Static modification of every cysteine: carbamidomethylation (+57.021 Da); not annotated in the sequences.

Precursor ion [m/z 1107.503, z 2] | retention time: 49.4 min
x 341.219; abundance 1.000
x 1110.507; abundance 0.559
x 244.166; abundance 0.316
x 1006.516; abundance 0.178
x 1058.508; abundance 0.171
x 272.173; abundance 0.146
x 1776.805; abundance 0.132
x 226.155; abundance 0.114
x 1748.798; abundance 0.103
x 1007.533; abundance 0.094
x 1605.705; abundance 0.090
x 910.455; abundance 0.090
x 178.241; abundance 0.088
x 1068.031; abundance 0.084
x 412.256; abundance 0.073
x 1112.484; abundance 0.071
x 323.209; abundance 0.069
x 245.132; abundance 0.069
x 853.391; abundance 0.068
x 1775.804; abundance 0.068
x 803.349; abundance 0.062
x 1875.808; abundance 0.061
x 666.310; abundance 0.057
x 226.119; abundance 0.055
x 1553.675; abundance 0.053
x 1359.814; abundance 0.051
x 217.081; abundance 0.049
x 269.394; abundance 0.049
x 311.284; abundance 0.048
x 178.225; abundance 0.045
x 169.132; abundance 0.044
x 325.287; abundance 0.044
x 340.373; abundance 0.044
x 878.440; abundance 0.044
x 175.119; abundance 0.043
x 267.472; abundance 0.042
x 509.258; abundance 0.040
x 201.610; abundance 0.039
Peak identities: 226.155 is y(2)-H2O+, 244.166 is y(2)+, 245.132 is b(2)+, 323.209 is y(3)-H2O+, 341.219 is y(3)+, 412.256 is y(4)+, 803.349 is b(15)-H3PO4++, 910.455 is b(8)+, 1006.516 is y(10)+, 1058.508 is parent-H3PO4++, 1110.507 is b(10)-H3PO4+, 1605.705 is b(15)-H3PO4+, 1775.804 is b(17)-H3PO4+, 1776.805 is b(17)-H3PO4+ 13C
Peptide matches:
- IMAPPERDMS[Phospho]PPEGDVAPPK (90%)
Modifications: phosphorylation on S10
Elemental formula: C92H149N24O33PS2
Theoretical neutral mass: 2212.9898 Da
Share of listed intensity explained: 67%
Bonds covered: 6 of 19
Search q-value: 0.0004
From protein: Capping protein inhibiting regulator of actin like (Cracdl, E9Q3M9)
Taxon: Mus musculus
Order not shown by the fragments: I1-M2, A3-D8, M9-S10, P11-V16, P19-K20

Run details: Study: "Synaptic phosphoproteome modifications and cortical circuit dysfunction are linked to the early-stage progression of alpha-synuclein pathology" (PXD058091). This sample is of Mus musculus origin. Conditions of this sample: strain: C57; material: sensorimotor cortex homogenate; treatment: alpha-synuclein preformed fibrils; time: 3 months post-injection; extract: phosphopeptide enrichment (PolyMAC). enzyme=trypsin. Measured on Orbitrap Fusion Lumos (HCD).